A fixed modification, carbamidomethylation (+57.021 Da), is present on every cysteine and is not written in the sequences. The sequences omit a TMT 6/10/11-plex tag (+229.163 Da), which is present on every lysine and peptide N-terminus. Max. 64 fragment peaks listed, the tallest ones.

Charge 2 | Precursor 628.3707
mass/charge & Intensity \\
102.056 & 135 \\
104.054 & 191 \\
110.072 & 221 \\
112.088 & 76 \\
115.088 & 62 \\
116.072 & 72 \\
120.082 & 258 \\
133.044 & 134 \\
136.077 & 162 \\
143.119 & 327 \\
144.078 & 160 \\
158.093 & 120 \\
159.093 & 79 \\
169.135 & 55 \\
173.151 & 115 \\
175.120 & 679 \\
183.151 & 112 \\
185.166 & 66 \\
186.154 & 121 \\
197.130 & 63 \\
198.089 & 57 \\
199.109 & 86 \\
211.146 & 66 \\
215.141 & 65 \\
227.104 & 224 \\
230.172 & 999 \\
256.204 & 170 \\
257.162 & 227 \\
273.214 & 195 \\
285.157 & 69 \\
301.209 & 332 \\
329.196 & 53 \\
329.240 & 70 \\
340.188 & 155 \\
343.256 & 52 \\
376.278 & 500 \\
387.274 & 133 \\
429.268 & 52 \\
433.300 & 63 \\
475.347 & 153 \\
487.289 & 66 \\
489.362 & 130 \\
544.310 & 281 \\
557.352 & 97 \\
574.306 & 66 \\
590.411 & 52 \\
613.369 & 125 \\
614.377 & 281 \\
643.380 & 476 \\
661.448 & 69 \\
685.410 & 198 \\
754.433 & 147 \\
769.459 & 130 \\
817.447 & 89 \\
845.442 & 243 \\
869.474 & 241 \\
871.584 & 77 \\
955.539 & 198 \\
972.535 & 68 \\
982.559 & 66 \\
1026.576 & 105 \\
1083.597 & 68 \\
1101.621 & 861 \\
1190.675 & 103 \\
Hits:
* AWGVPELVR - 0.99
Modifications: only the fixed ones | Elemental formula: C56[13C]4H95N14[15N]O14 | Calculated mass: 1254.7287 Da | Precursor mass error: -1.5 ppm | Matched intensity: 42% | Bonds covered: 7 of 8 | Source protein: ABC transporter permease (H16_A2257, Q0K9G7) | Protein's organism: Cupriavidus necator | Order not shown by the fragments: P5-E6
Peaks accounted for: E immonium (102.056) | R-17 immonium (112.088) | y_1-17 (158.093) | W immonium (159.093) | y_1 (175.120) | tag ion (230.172) | y_2-17 (257.162) | a_1 (273.214) | b_1 (301.209) | PEL internal (340.188) | y_3 (387.274) | b_2 (487.289) | b_3 (544.310) | y_5 (613.369) | b_4 (643.380) | y_7 (769.459) | b_6 (869.474) | y_8 (955.539) | b_7 (982.559)

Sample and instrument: Derived from Cupriavidus necator H16. The protein sample was treated with trypsin for digestion. These spectra were measured on Q Exactive. Processing: isotope clusters collapsed and converted to charge 1; other peaks left as measured.